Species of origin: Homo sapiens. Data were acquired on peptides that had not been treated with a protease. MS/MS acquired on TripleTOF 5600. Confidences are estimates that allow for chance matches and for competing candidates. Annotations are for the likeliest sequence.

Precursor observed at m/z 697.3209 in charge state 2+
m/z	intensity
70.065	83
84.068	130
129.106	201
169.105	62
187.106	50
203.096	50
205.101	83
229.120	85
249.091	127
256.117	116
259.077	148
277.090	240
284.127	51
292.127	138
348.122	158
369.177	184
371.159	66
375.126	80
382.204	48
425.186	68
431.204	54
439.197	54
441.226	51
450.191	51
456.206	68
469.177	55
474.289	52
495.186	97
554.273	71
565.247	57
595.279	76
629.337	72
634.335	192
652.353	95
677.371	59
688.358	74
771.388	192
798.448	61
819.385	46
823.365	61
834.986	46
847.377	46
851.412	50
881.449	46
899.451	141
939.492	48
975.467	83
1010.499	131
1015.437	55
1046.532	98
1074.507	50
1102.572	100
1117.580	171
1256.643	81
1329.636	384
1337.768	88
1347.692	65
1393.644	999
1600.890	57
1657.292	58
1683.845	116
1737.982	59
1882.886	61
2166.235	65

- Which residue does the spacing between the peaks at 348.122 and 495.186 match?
  The peaks are 147.064 apart, matching phenylalanine (F) with residue mass 147.068.

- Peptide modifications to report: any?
  Yes, record oxidation on M1.

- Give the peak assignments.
  205.101 [y1 +W], 292.127 [y2 +S], 634.335 [y5 +RSV], 771.388 [y6 +H], 899.451 [y7 +Q], 1046.532 [y8 +F], 277.090 [b2 +M(+15.99)E], 348.122 [b3 +A], 495.186 [b4 +F], 595.279 [b10(2+)], 881.449 [y7-H2O], 441.226 [y7-H2O(2+)], 259.077 [b2-H2O], 284.127 [b3-CH4SO], 450.191 [b7-NH3(2+)], 249.091 [a2], 1393.644 [precursor]

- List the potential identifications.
  - M(+15.99)EAFQHRSVSW - very strong

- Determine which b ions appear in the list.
  b2, b3, b4 and b10.

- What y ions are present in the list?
  y1, y2, y5, y6, y7 and y8.